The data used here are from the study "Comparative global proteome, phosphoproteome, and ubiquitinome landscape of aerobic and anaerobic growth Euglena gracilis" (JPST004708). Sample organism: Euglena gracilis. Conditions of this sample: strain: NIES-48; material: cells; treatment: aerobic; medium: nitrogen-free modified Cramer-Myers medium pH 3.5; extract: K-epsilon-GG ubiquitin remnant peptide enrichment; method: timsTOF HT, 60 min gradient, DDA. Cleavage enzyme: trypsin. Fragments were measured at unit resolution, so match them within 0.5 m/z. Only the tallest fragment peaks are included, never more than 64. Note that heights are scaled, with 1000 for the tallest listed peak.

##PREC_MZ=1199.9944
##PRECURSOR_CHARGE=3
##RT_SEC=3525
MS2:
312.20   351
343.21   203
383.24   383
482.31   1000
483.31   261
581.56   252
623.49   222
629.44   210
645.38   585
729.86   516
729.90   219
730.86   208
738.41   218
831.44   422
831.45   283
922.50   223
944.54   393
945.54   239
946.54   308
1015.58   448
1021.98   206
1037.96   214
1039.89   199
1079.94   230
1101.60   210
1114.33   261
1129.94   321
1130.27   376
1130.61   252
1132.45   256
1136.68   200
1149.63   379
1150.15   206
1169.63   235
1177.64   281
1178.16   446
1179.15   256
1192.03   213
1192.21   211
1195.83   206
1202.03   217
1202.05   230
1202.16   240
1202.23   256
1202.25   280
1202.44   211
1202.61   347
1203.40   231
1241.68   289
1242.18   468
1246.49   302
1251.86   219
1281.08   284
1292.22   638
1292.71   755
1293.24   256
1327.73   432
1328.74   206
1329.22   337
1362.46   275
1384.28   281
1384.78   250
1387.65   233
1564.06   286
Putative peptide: VLVAVYDALATQGVLLEGTLLKPNM[Oxidation]VTPGVDSGIK
Chance of being right: 90%
Calculated mass: 3596.9739 Da
Intensity explained: 40%
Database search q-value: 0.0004
Protein match: Fructose-bisphosphate aldolase (alp, Q42728)
Protein positions: 347-381
Measured neutral mass: 3596.961 Da
Fragment matches:
m/z 312.20: b3
m/z 383.24: b4
m/z 482.31: b5
m/z 483.31: b5 13C
m/z 645.38: b6
m/z 729.86: y14++
m/z 831.44: b8
m/z 922.50: y18++
m/z 944.54: b9
m/z 945.54: b9 13C
m/z 1015.58: b10
m/z 1039.89: y30+++
m/z 1101.60: y11-H2O
m/z 1149.63: y22++
m/z 1177.64: y23++
m/z 1242.18: y24++
m/z 1292.71: y25++
m/z 1327.73: y26++
m/z 1384.28: y27++